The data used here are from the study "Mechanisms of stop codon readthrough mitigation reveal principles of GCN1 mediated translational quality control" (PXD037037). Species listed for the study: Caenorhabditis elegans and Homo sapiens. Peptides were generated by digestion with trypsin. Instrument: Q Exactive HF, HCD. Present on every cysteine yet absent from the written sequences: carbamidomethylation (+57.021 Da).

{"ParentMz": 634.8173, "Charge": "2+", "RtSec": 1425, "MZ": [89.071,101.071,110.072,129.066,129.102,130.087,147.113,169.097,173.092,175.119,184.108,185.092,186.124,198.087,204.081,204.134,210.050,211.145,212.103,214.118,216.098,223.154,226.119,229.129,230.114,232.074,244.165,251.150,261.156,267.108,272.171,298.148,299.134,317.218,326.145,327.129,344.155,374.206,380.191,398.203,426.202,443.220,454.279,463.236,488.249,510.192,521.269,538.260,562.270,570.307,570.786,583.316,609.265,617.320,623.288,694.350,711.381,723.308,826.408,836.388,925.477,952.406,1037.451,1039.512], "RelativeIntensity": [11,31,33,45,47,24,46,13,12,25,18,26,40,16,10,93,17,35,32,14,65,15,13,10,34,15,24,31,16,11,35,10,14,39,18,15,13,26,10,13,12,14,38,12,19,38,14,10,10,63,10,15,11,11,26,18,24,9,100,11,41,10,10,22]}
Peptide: GATNVDQEHIGK
P(correct): 99%
Runners-up: none found
Chemical formula: C52H85N17O20
Calculated monoisotopic mass: 1267.6157 Da
Precursor mass error: +3.4 ppm
Explained intensity: 67%
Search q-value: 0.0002
Organism: Caenorhabditis elegans
Order not shown by the fragments: G1-A2
Identified fragments: a2 at 101.071, imm H at 110.072, b2 at 129.066, y1-H2O at 129.102, y1-NH3 at 130.087, y1 at 147.113, int(AT) at 173.092, y2-H2O at 186.124, int(TN-H2O) at 198.087, y2 at 204.134, b3-H2O at 212.103, int(NV) at 214.118, int(TN) at 216.098, int(HI-CO) at 223.154, b3 at 230.114, int(HI) at 251.150, int(EH) at 267.108, y3 at 317.218, b4-H2O at 326.145, b4-NH3 at 327.129, b4 at 344.155, int(EHI) at 380.191, b5-NH3 at 426.202, b5 at 443.220, y4 at 454.279, y8++ at 463.236, int(DQEH) at 510.192, y10-NH3++ at 562.270, y10++ at 570.786, y5 at 583.316, y6-NH3 at 694.350, y6 at 711.381, y7 at 826.408, y8 at 925.477, b9 at 952.406, y9 at 1039.512